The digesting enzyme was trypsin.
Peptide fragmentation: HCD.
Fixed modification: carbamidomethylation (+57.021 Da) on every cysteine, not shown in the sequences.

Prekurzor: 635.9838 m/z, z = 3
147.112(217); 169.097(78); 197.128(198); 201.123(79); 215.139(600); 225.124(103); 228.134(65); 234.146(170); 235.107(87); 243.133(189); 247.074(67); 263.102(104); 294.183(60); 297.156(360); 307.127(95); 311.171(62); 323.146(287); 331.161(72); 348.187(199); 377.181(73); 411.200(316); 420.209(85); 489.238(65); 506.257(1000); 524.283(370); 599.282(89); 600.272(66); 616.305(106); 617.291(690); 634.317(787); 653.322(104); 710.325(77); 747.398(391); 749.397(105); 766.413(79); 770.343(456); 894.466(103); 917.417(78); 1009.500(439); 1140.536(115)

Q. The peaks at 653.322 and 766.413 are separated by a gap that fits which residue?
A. The gap amounts to 113.091; the matching residue is leucine or isoleucine (L/I) at residue mass 113.084.

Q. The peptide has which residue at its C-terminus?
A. Lysine [K].

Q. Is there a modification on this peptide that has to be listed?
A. No, none.

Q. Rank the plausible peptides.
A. ELPAQNLMDFLQGTNSK (prob. 99%)

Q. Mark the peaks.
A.
* 147.112 = y1
* 169.097 = internal-PA
* 215.139 = a2
* 225.124 = y4++
* 228.134 = internal-NL
* 234.146 = y2
* 235.107 = internal-DF-CO
* 243.133 = b2
* 247.074 = internal-MD
* 263.102 = internal-DF
* 297.156 = internal-PAQ
* 331.161 = y3-NH3
* 348.187 = y3
* 411.200 = internal-PAQN
* 489.238 = y5-NH3
* 506.257 = y5
* 524.283 = internal-PAQNL
* 616.305 = y6-H2O
* 617.291 = y6-NH3
* 634.317 = y6
* 653.322 = b6
* 747.398 = y7
* 766.413 = b7
* 894.466 = y8
* 1009.500 = y9
* 1140.536 = y10